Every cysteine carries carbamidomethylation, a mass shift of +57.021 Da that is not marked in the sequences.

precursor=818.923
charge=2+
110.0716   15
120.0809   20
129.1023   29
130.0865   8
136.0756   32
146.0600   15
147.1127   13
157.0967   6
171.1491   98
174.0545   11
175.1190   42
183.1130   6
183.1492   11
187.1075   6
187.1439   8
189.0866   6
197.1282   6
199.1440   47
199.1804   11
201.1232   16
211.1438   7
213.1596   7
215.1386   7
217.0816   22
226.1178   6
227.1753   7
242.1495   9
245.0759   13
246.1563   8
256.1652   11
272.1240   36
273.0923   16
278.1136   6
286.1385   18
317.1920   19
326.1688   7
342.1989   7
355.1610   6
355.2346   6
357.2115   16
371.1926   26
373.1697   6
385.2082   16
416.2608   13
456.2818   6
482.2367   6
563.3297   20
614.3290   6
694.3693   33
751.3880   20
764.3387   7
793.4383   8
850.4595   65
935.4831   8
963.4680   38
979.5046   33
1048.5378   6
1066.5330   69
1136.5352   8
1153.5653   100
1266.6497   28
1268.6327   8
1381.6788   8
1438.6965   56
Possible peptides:
* VVGDLSSEGVMFVAAR (0.99)
Mods: none
Elemental formula: C71H117N19O23S
Matched intensity: 72%
Bonds covered: 14 of 15
Precursor neutral mass: 1635.831 Da
Labelled peaks:
* 1153.5653 = y11
* 171.1491 = a2
* 1066.5330 = y10
* 850.4595 = y8
* 1438.6965 = y14
* 199.1440 = b2
* 175.1190 = y1
* 272.1240 = internal VGD
* 694.3693 = y6
* 979.5046 = y9
* 129.1023 = internal VG-CO
* 1266.6497 = y12
* 371.1926 = b4
* 217.0816 = internal SE
* 563.3297 = y5
* 120.0809 = imm. F
* 317.1920 = y3
* 286.1385 = internal GDL
* 385.2082 = internal VGDL
* 201.1232 = internal LS
* 416.2608 = y4
* 256.1652 = b3
* 242.1495 = internal VAA
* 246.1563 = y2
* 1381.6788 = y13
* 1136.5352 = y11-NH3
* 793.4383 = y7
* 183.1130 = internal LS-H2O
* 373.1697 = internal GDLS
* 189.0866 = internal SE-CO
* 157.0967 = internal VG

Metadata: The study's record names Spodoptera frugiperda and Trichoplusia ni. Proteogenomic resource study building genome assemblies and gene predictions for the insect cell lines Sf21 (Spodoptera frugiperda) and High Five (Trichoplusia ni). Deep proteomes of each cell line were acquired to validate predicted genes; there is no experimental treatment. Recorded for this sample: strain: Sf21; material: cells; extract: tryptic peptides, high pH reversed-phase prefractionated; method: MaxQuant Andromeda peak list, HCD FTMS. Enzyme used for proteolysis: trypsin. Where isotope peaks gave a fragment's charge, it was converted to its singly charged m/z.